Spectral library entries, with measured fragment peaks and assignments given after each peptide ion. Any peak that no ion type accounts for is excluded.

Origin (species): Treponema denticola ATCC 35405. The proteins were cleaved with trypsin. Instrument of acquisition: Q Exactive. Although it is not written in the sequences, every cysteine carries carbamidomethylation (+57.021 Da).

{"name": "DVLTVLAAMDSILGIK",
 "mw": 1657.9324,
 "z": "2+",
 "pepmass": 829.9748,
 "masses": [129.102, 130.086, 143.117, 147.112, 171.112, 173.128, 183.113, 185.128, 185.164, 187.107, 201.123, 213.159, 215.102, 227.175, 260.196, 284.196, 296.197, 298.140, 314.207, 316.148, 317.218, 328.186, 334.105, 411.223, 429.233, 430.303, 510.292, 528.301, 630.418, 745.447, 876.487, 947.523, 1018.560, 1131.641],
 "heights": [27, 20, 6, 34, 4, 16, 5, 4, 4, 88, 22, 10, 100, 4, 7, 4, 24, 6, 13, 5, 37, 33, 4, 96, 31, 38, 36, 5, 16, 5, 13, 33, 30, 25],
 "label": ["y1-H2O", "y1-NH3", "int(LG-CO)", "y1", "int(LG)", "int(TV-CO)", "int(TV-H2O)", "int(LA)", "int(VL-CO)", "a2", "int(TV)", "int(VL)", "b2", "int(IL)", "y2", "int(VLA)", "int(VLT-H2O)", "int(DSI-H2O)", "int(VLT)", "int(DSI)", "y3", "b3", "int(MDS)", "b4-H2O", "b4", "y4", "b5-H2O", "b5", "y6", "y7", "y8", "y9", "y10", "y11"]}
Reliability: 99%

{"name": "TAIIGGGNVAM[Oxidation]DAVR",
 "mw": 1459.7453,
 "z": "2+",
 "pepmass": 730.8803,
 "masses": [145.097, 173.092, 175.119, 286.176, 345.224, 614.329, 678.324, 941.479, 998.501, 1005.482, 1062.500, 1111.586, 1169.569, 1175.587],
 "heights": [30, 83, 70, 50, 28, 16, 20, 30, 100, 9, 42, 48, 17, 14],
 "label": ["a2", "b2", "y1", "b3", "y3", "y6-CH4SO", "y6", "y10-CH4SO", "y11-CH4SO", "y10", "y11", "y12-CH4SO", "b13-H2O", "y12"]}
Reliability: 99%

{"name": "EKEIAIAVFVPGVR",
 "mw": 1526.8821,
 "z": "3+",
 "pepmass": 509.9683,
 "masses": [120.081, 127.087, 143.118, 155.082, 158.092, 171.113, 175.119, 185.092, 214.634, 219.149, 240.134, 247.144, 254.150, 257.160, 258.145, 331.208, 369.175, 387.187, 411.234, 428.261, 482.262, 527.330, 553.296, 571.308, 674.398, 684.393, 737.414, 755.429, 773.463, 844.504, 854.500],
 "heights": [67, 4, 5, 17, 5, 4, 19, 7, 17, 14, 10, 8, 18, 4, 9, 11, 4, 4, 30, 100, 4, 22, 10, 7, 43, 4, 5, 9, 10, 6, 4],
 "label": ["immonium F", "int(PG-CO)", "int(AV-CO)", "int(PG)", "y1-NH3", "int(AV)", "y1", "b3-H2O++", "y4++", "int(VF-CO)", "b2-H2O", "int(VF)", "int(VPG)", "y2-NH3", "b2", "y3", "b3-H2O", "b3", "y4-NH3", "y4", "b4-H2O", "y5", "b5-H2O", "b5", "y6", "b6", "b7-H2O", "b7", "y7", "y8", "b8"]}
Reliability: 99%

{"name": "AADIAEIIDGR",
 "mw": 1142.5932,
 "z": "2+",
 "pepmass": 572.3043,
 "masses": [143.082, 157.134, 158.092, 173.092, 175.119, 185.128, 187.071, 199.180, 201.087, 201.123, 215.114, 215.139, 227.175, 229.118, 232.140, 243.133, 258.108, 300.155, 314.171, 330.140, 343.197, 347.167, 371.193, 429.198, 442.231, 443.227, 460.251, 702.378, 773.415, 886.499, 1001.524],
 "heights": [44, 5, 11, 6, 15, 8, 5, 40, 14, 42, 7, 5, 10, 12, 100, 5, 87, 11, 13, 8, 17, 12, 7, 5, 3, 4, 15, 34, 75, 13, 12],
 "label": ["b2", "int(IA-CO)", "y1-NH3", "int(AE-CO)", "y1", "int(IA)", "int(AD)", "int(II-CO)", "int(AE)", "int(DI-CO)", "y2-NH3", "int(EI-CO)", "int(II)", "int(DI)", "y2", "int(EI)", "b3", "int(ADI)", "int(IAE)", "y3-NH3", "a4", "y3", "b4", "int(DIAE)", "b5", "y4-NH3", "y4", "y6", "y7", "y8", "y9"]}
Reliability: 99%